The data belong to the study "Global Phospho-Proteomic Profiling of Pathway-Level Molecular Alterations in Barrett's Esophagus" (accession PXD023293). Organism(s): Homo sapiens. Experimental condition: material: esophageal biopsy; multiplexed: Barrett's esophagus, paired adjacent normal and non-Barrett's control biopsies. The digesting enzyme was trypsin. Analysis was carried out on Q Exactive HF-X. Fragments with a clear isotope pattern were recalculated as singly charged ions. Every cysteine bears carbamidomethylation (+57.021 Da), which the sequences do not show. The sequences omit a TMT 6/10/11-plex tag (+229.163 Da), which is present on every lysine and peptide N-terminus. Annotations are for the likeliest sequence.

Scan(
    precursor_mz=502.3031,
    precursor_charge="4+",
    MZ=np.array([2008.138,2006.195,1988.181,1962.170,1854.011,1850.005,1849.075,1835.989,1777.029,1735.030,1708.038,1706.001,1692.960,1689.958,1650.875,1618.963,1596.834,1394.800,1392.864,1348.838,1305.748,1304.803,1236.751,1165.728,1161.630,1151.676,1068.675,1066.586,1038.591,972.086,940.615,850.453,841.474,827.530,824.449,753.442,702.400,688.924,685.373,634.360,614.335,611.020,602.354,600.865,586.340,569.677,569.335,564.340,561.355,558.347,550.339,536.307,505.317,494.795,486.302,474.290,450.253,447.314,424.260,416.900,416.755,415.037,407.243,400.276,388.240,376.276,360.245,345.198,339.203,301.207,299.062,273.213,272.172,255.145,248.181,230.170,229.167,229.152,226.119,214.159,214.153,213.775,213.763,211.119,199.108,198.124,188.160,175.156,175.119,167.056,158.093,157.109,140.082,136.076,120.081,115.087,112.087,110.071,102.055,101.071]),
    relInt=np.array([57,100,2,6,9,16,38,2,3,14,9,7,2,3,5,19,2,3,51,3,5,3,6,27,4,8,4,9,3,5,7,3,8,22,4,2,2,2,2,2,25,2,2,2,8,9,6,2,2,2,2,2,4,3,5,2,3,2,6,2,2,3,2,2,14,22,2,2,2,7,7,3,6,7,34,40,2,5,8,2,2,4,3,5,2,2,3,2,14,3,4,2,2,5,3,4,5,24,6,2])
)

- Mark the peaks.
  175.119: y1 +R | 272.172: y2 +P | 827.530: y5 +PTK | 940.615: y6 +I | 1068.675: y7 +Q | 1165.728: y8 +P | 1392.864: y10 +AR | 1618.963: y12 +PE | 1706.001: y13 +S | 569.335: y13+++ | 301.207: b1 +A | 388.240: b2 +S | 614.335: b4 +PE | 685.373: b5 +A | 841.474: b6 +R | 1066.586: b8 +PQ | 1735.030: b12 | 157.109: y1-H2O | 158.093: y1-NH3 | 255.145: y2-NH3 | 1304.803: y9-NH3 | 824.449: b6-NH3 | 273.213: a1 | 360.245: a2 | 586.340: a4 | 1038.591: a8 | 2006.195: precursor | 339.203: internal PQI | 101.071: imm. Q | 102.055: imm. E | 112.087: imm. R-NH3 | 230.170: whole tag

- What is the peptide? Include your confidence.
  ASPEARPQIPTKPR (0.99)

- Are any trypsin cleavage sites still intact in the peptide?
  Missed cleavages: none.

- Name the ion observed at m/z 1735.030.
  The m/z 1735.030 peak is b12, meaning the first 12 residues (ASPEARPQIPTK), charge 1+.

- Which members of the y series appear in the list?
  y1, y2, y5, y6, y7, y8, y10, y12 and y13.

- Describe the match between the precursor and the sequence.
  Compared with the calculated m/z (502.3032), the error amounts to -0.3 ppm.